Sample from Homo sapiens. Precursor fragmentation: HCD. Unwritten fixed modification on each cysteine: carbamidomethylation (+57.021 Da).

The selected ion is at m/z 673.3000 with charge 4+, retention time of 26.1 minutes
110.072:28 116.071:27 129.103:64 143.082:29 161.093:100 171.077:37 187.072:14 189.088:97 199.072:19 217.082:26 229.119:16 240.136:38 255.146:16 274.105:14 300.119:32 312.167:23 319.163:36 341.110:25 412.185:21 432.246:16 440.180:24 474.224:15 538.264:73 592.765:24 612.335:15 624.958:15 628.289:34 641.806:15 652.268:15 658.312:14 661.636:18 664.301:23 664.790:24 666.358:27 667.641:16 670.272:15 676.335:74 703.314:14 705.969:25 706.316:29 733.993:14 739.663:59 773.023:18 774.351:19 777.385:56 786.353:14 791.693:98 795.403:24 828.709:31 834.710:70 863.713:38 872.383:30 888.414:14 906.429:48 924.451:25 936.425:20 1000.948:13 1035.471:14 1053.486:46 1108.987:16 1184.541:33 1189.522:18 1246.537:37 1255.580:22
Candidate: TSEGVTN[+0.9840]EKGTDSQAMEEEKPEGHV
Reliability: probable
Monoisotopic mass: 2689.1661 Da
Bond coverage: 17 of 24
Source protein: Peptidyl-prolyl cis-trans isomerase FKBP5 (FKBP5, Q13451)
Taxon: Homo sapiens
Order not shown by the fragments: G4-V5, G10-Q14, P21-E22, H24-V25
Assignments:
  255.146 y2
  312.167 y3
  538.264 y5
  666.358 y6
  795.403 y7
  924.451 y8
  1053.486 y9
  1184.541 y10
  592.765 y10(2+)
  1255.580 y11
  628.289 y11(2+)
  872.383 y16(2+)
  936.425 y17(2+)
  1000.948 y18(2+)
  667.641 y18(3+)
  705.969 y19(3+)
  1108.987 y20(2+)
  739.663 y20(3+)
  791.693 y22(3+)
  834.710 y23(3+)
  863.713 y24(3+)
  189.088 b2
  474.224 b5
  777.385 y7-H2O
  906.429 y8-H2O
  1035.471 y9-H2O
  171.077 b2-H2O
  300.119 b3-H2O
  161.093 a2
  187.072 internal-EG
  199.072 internal-SE-H2O
  217.082 internal-SE
  274.105 internal-SEG
  110.072 immonium H